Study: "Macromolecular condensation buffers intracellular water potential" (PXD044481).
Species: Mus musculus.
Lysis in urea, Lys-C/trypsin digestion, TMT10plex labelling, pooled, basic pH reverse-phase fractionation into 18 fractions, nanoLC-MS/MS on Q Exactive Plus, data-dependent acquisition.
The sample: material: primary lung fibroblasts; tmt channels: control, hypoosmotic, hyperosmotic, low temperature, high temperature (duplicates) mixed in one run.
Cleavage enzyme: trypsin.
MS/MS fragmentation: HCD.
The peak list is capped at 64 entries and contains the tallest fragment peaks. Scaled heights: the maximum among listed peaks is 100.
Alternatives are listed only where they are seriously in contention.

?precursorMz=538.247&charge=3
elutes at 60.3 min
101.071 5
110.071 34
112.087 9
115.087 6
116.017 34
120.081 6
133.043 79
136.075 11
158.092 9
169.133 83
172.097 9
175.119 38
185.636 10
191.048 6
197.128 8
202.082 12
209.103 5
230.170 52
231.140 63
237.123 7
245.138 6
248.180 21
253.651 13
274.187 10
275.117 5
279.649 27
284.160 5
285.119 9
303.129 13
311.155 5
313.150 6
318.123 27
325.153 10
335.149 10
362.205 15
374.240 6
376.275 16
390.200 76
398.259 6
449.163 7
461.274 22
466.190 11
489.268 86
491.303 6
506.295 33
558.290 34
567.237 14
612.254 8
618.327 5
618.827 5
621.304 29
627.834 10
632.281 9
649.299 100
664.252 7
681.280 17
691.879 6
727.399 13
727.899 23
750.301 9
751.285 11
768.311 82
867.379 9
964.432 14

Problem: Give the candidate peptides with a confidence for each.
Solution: {"[TMT6plex]-C[Carbamidomethyl]VC[Carbamidomethyl]PVSNTMC[Carbamidomethyl]R": "high, 99%"}

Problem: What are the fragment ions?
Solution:
112.087	imm R-NH3
133.043	imm C(cam)
158.092	y1-NH3
169.133	PV-CO internal
175.119	y1
197.128	PV internal
202.082	SN internal
230.170	tag ion
275.117	y4-H2O^2
284.160	PVS internal
285.119	SNT-H2O internal
303.129	SNT internal
318.123	y2-NH3
335.149	y2
362.205	a1
390.200	b1
449.163	y3-NH3
461.274	a2
466.190	y3
489.268	b2
567.237	y4
621.304	a3
649.299	b3
664.252	y5-NH3
681.280	y5
750.301	y6-H2O
751.285	y6-NH3
768.311	y6
867.379	y7
964.432	y8

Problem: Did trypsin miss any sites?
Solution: No, none.

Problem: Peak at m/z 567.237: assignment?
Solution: What appears at m/z 567.237 is y4, namely the last 4 residues (TMCR), charge 1+.

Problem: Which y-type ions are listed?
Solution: y1, y2, y3, y4, y5, y6, y7 and y8.